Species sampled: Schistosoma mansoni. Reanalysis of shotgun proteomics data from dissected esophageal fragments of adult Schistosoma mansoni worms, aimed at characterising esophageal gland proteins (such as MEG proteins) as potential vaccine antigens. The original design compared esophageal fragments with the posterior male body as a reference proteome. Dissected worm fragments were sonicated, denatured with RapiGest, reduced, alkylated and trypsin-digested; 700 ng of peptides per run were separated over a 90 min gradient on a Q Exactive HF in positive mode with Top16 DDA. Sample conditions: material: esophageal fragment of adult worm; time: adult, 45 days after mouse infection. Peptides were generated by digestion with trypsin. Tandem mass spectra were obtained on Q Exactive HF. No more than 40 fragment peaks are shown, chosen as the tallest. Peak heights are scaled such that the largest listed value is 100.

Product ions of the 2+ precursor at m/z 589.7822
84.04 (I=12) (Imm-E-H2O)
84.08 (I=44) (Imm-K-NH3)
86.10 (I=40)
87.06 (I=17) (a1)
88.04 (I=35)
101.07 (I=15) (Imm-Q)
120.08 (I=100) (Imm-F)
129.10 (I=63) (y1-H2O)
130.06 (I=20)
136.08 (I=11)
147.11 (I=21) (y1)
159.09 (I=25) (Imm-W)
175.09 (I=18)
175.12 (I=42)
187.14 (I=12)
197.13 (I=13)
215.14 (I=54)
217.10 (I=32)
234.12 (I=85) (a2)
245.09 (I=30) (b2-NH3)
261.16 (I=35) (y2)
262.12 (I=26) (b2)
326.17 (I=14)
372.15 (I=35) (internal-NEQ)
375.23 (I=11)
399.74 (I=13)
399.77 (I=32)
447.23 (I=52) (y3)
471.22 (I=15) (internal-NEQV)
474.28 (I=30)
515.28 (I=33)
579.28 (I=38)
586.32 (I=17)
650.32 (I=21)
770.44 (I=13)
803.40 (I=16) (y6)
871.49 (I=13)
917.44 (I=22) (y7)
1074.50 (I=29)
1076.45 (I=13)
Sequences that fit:
* NFNEQVWNK 99%
Modified residues: none
Elemental formula: C53H75N15O16
Mass error: -1.5 ppm
Observed mass: 1177.550 Da
Residues the ladder does not order: N1-F2, E4-V6